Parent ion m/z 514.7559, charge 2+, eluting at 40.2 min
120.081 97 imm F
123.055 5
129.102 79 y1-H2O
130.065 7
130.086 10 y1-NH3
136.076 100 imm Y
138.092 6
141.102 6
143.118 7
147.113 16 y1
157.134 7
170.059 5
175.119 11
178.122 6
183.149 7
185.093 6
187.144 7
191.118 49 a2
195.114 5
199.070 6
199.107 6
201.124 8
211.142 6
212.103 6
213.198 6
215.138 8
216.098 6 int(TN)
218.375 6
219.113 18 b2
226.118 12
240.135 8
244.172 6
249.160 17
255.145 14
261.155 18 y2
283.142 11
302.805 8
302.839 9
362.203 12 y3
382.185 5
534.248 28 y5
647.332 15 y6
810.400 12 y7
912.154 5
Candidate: AFYLGDTNK, probability 99%
Modifications: none
Monoisotopic mass: 1027.4975 Da
Matched intensity: 67%
Bond coverage: 6 of 8

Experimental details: Sample details: material: conidial surface peptides (trypsin shaving); medium: potato dextrose agar. Protease: trypsin. Instrument used: Q Exactive HF.